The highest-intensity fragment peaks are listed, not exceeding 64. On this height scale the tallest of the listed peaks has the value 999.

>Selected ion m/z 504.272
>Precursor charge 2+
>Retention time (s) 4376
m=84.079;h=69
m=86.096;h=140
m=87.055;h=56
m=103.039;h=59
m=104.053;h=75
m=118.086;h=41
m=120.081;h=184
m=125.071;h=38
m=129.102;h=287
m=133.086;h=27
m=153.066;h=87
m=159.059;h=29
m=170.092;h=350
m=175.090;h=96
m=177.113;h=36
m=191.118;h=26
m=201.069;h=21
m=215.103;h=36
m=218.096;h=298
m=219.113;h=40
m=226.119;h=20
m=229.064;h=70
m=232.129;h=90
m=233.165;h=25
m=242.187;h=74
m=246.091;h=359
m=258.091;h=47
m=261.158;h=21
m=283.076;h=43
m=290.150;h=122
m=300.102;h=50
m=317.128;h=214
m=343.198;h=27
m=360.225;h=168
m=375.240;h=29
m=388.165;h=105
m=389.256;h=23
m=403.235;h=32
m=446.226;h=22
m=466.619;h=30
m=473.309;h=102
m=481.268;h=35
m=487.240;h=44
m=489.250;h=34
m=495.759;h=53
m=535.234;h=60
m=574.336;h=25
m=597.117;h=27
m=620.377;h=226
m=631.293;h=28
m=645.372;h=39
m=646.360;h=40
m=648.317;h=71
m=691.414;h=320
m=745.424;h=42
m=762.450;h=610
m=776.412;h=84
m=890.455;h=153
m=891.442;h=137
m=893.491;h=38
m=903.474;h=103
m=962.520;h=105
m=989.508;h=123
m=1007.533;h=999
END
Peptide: NMAAFLKNV (secure, 99%)
Formula: C45H74N12O12S | Share of listed intensity explained: 72% | Cleavages seen: 8 of 8 | Source protein: Integrator complex subunit 8 (INTS8, Q75QN2) | Organism: Homo sapiens | Residues the ladder does not order: none
Peak assignments:
118.086  y1
232.129  y2
360.225  y3
473.309  y4
620.377  y5
691.414  y6
762.450  y7
893.491  y8
246.091  b2
317.128  b3
388.165  b4
535.234  b5
648.317  b6
776.412  b7
890.455  b8
215.103  y2-NH3
343.198  y3-NH3
745.424  y7-NH3
229.064  b2-NH3
300.102  b3-NH3
631.293  b6-NH3
87.055  a1
218.096  a2
495.759  precursor-NH3^2
1007.533  precursor
191.118  internal AF-CO
219.113  internal AF
233.165  internal FL-CO
242.187  internal LK
261.158  internal FL
290.150  internal AAF
389.256  internal FLK
403.235  internal AAFL
86.096  immonium L/I
104.053  immonium M
120.081  immonium F

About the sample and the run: The biological source of the sample is Homo sapiens. The sample: run type: fraction series; strain: SK-N-MC expressing HLA-A*02:01; material: cells; health: Ewing sarcoma; treatment: untreated; extract: HLA class I peptides (bb7.2 immunoprecipitation); fraction: 9. No protease digestion was performed before the peptides were measured. These spectra were measured on Orbitrap Fusion.